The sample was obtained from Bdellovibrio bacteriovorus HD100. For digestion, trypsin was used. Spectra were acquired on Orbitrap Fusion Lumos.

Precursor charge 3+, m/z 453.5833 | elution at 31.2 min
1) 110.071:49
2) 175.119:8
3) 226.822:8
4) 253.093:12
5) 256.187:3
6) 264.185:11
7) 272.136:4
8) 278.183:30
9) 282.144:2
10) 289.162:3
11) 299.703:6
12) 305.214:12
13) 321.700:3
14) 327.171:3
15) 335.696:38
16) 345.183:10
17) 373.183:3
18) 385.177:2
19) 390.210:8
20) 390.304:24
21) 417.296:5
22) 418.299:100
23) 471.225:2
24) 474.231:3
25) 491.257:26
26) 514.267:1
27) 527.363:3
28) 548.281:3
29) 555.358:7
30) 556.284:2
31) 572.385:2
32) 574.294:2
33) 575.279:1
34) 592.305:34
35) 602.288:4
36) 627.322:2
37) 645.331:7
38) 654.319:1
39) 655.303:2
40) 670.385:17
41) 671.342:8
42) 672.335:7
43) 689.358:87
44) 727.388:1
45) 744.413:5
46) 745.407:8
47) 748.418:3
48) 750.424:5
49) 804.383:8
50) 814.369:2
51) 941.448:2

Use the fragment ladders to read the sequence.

Precursor m/z = 453.5833, charge = 3+, neutral mass = 1357.728 Da.

The y series is read from the C-terminus and starts from water plus a proton (19.018):
y1 175.119: +156.101 = R
y2 289.162: +114.043 = N
y3 390.210: +101.048 = T
y4 491.257: +101.047 = T
y5 592.305: +101.048 = T
y6 689.358: +97.053 = P
y7 804.383: +115.025 = D
y8 941.448: +137.065 = H
MH+ minus the last y ion: 417.29 = L/I with the terminal +304.21

With a proton (1.007) as the starting point, the b ladder from the N-terminus reads:
b1 418.299: +417.292 = L/I with the terminal +304.21
b2 555.358: +137.059 = H
b3 670.385: +115.027 = D

(tmtpro)-IHDPTTTNR matches; calculated mass 1357.727 Da. The mass differences alone cannot distinguish L from I.

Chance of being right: 0.99
Peak assignments: {"110.071": "immonium H", "175.119": "y(1)+", "253.093": "internal HD", "272.136": "y(2)-NH3+", "278.183": "b(2)++", "289.162": "y(2)+", "305.214": "intact tag", "335.696": "b(3)++", "345.183": "y(6)++", "373.183": "y(3)-NH3+", "390.210": "y(3)+", "390.304": "a(1)+", "418.299": "b(1)+", "471.225": "y(8)++", "474.231": "y(4)-NH3+", "491.257": "y(4)+", "527.363": "a(2)+", "555.358": "b(2)+", "574.294": "y(5)-H2O+", "575.279": "y(5)-NH3+", "592.305": "y(5)+", "670.385": "b(3)+", "671.342": "y(6)-H2O+", "672.335": "y(6)-NH3+", "689.358": "y(6)+", "804.383": "y(7)+", "941.448": "y(8)+"}